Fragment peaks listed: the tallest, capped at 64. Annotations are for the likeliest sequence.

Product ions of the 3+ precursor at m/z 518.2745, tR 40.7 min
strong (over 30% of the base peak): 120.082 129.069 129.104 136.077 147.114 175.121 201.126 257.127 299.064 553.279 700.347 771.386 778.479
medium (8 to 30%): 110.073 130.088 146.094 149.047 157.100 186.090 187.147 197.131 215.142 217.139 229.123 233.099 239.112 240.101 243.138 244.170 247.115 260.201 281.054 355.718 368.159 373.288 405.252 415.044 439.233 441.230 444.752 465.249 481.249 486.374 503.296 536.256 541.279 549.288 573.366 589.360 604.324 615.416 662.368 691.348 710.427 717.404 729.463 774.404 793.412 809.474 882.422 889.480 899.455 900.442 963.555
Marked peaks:
a2: 129.104
Imm-F: 120.082
Imm-Y: 136.077
y6: 771.386
y4: 553.279
y5: 700.347
y1: 175.121
y7: 899.455
b2: 157.100
y3: 439.233
y7-NH3: 882.422
b5: 541.279
y4-NH3: 536.256
Best hit: GVQQQLQAFNTYR
Conf.: 99%
Mods: none
Chemical formula: C68H105N21O21
Calculated mass: 1551.7794 Da
Mass error: +14.3 ppm
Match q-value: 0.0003
Order not fixed by the main ion series: G1-V2, T11-Y12

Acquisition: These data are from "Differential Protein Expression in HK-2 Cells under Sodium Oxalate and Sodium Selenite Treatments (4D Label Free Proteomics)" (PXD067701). The material is from Homo sapiens. Peptides were generated by digestion with trypsin. For these measurements the instrument was Q Exactive and fragmentation was done by HCD.